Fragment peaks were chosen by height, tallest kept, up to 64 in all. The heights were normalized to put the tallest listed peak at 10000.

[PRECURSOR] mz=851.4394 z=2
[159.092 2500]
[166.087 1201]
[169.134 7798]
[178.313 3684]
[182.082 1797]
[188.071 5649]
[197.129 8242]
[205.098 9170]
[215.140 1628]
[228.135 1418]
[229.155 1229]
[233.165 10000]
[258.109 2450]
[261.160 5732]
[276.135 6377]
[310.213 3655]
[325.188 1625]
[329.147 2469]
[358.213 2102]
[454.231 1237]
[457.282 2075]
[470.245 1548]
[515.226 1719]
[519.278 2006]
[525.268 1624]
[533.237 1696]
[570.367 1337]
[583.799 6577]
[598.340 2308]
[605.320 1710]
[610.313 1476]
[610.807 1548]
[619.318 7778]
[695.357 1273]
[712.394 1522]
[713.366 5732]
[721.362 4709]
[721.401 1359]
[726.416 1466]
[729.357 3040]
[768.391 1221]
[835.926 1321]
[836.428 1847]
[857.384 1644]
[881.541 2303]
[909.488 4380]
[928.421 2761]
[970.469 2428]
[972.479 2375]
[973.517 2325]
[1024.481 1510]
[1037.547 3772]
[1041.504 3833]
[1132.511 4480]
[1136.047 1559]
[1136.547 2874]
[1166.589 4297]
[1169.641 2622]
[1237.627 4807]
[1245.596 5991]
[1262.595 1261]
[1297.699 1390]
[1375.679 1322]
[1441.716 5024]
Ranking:
* IFPVLC[+57.0215]KDPVQEAW: 0.99
Chemical formula: C80H120N18O21S; Precursor error: +2.7 ppm; Share of listed intensity explained: 47%; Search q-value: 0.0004; Taxon: Homo sapiens; Cleavage: one end was not made by the enzyme
Ion assignments:
m/z 159.092: imm. W
m/z 205.098: y1
m/z 233.165: a2
m/z 261.160: b2
m/z 276.135: y2
m/z 310.213: PVL internal
m/z 325.188: PVQ internal
m/z 329.147: QEA internal
m/z 358.213: b3
m/z 454.231: PVQE internal
m/z 457.282: b4
m/z 470.245: PVLC[+57.0215] internal
m/z 515.226: y4-H2O
m/z 525.268: PVQEA internal
m/z 533.237: y4
m/z 570.367: b5
m/z 598.340: PVLC[+57.0215]K internal
m/z 713.366: PVLC[+57.0215]KD internal
m/z 721.362: y12 2+
m/z 729.357: y6
m/z 972.479: y8
m/z 973.517: b8
m/z 1132.511: y9
m/z 1169.641: b10
m/z 1245.596: y10
m/z 1297.699: b11
m/z 1441.716: y12

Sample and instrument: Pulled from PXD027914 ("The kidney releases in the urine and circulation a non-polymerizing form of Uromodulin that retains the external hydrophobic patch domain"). Species: Homo sapiens. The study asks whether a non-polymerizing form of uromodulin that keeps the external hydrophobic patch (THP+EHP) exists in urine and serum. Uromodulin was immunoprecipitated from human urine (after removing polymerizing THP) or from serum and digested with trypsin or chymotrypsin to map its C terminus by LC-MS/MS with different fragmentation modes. Experimental condition: method: Orbitrap Fusion Lumos, chymotrypsin digest, EThcD. Proteolysis was carried out with chymotrypsin. The method of fragmentation was HCD.